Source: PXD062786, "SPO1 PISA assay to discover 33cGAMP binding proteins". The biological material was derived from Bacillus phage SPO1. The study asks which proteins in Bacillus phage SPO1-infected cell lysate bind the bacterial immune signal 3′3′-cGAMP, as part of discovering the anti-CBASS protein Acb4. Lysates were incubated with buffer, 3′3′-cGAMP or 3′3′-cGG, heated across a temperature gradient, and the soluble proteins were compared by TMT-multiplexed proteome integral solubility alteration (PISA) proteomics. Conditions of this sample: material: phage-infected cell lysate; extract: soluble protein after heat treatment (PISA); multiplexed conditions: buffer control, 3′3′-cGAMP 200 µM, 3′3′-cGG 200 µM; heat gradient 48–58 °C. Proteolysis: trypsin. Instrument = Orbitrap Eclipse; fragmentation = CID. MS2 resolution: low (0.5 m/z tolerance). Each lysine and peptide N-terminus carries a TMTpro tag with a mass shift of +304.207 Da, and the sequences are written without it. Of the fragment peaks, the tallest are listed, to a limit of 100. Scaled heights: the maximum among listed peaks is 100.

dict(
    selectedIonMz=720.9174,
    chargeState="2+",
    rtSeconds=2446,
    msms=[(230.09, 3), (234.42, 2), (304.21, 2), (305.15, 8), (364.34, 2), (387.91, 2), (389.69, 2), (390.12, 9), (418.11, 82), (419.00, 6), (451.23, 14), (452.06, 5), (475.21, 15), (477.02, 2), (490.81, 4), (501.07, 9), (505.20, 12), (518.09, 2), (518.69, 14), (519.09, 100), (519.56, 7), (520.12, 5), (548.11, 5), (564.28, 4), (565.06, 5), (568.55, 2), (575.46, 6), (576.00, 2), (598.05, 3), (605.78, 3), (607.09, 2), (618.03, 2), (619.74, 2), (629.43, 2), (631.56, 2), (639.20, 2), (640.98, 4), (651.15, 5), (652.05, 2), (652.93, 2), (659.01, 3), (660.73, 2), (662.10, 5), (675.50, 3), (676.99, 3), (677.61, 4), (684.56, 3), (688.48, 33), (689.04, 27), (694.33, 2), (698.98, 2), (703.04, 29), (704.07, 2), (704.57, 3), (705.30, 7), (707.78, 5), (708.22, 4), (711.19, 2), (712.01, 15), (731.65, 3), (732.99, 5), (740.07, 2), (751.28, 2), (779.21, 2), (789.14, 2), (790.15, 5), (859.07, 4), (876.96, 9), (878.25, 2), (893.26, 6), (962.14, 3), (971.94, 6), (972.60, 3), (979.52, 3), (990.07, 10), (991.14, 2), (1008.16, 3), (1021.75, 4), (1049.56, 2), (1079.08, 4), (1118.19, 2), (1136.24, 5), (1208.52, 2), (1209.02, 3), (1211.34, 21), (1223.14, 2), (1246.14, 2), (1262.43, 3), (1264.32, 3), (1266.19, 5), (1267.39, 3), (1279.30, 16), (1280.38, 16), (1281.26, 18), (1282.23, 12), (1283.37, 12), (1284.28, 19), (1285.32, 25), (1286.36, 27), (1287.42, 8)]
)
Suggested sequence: GGENAGSLK
Chance of being right: 90%
Alternatives: nothing close
Calculated mass: 1439.8229 Da; Explained intensity: 11%; Backbone bonds with an ion: 6 of 8; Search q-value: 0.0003
Explained peaks:
451.23 y1+
990.07 b8+
390.12 y5++
876.96 b7+
893.26 y6+
651.15 y3+
732.99 b5+
548.11 b3+
662.10 b4+
452.06 y1+ isotope
790.15 b6+
859.07 b7-H2O+
708.22 y4+
779.21 y5+
991.14 b8+ isotope
652.05 y3+ isotope